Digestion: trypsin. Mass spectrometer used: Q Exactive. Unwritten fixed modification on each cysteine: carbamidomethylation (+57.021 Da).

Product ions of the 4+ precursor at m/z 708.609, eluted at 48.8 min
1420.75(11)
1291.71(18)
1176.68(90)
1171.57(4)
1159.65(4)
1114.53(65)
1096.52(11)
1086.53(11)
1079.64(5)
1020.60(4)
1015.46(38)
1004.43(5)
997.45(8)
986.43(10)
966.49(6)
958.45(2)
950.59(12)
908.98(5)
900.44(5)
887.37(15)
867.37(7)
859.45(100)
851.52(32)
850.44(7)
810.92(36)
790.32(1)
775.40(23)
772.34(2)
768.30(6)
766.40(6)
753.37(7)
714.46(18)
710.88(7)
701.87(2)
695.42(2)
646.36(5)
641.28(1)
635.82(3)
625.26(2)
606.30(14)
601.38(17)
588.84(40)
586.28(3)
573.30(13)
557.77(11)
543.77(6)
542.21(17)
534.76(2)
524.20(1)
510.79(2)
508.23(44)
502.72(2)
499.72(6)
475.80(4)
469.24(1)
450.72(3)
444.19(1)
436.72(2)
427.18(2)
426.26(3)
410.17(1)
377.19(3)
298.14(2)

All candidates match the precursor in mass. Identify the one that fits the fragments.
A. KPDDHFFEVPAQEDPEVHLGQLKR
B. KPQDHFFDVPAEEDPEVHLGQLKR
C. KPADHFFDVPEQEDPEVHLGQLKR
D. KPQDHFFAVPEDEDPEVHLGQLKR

B. Compare the matched b and y ions: 13 for A, 29 for B, 14 for C and 20 for D.

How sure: 0.99
Explained peaks: y5 = 601.38, y6 = 714.46, y7 = 851.52, y7^2 = 426.26, y8 = 950.59, y8^2 = 475.80, y9 = 1079.64, y10 = 1176.68, y10^2 = 588.84, y11 = 1291.71, y11^2 = 646.36, y12 = 1420.75, y12^2 = 710.88, y13^2 = 775.40, y14^2 = 810.92, y15^2 = 859.45, y15^3 = 573.30, y16^2 = 908.98, y17^2 = 966.49, b4 = 469.24, b5 = 606.30, b6 = 753.37, b6^2 = 377.19, b7 = 900.44, b7^2 = 450.72, b8 = 1015.46, b8^2 = 508.23, b9 = 1114.53, b9^2 = 557.77, y10-17 = 1159.65, y12-18^2 = 701.87, y13-18^2 = 766.40, y15-18^2 = 850.44, b8-18 = 997.45, b8-17^2 = 499.72, b9-18 = 1096.52, a9 = 1086.53, internal-PAE = 298.14, internal-FFD = 410.17, internal-PAEE = 427.18, internal-PAEED = 542.21, internal-PQDHFF = 772.34